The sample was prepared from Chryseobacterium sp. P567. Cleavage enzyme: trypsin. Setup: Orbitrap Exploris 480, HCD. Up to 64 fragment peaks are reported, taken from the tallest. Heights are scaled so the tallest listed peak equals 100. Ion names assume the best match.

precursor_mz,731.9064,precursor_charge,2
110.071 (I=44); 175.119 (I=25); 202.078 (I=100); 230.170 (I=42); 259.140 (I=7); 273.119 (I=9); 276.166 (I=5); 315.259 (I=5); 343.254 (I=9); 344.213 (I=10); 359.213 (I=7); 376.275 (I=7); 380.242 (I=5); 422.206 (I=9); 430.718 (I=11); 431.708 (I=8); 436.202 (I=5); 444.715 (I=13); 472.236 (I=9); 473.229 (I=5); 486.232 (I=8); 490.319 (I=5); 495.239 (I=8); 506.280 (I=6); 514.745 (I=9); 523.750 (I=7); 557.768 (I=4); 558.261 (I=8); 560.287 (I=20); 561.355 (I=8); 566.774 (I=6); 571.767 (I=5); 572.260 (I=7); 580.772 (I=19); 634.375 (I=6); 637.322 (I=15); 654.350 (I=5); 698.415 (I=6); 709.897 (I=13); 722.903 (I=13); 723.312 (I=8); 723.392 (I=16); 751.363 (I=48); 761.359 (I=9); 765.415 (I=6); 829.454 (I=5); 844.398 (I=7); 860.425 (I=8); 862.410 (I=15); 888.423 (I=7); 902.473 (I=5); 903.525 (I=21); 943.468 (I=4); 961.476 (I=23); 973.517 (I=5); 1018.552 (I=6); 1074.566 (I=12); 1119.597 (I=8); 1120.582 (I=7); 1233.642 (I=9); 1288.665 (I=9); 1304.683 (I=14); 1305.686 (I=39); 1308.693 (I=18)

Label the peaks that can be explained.
y1 (175.119), y2 (276.166), y8 (903.525), y9 (1018.552), y10 (1119.597), b1 (344.213), b3 (560.287), b5 (761.359), b6 (862.410), b7 (961.476), b8 (1074.566), y2-NH3 (259.140), b6-H2O (844.398), b7-H2O (943.468), prec-H2O(2+) (722.903), prec-NH3(2+) (723.392), intact tag (230.170)

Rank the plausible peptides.
(+229.16)-NTDSNTVILTR - 99%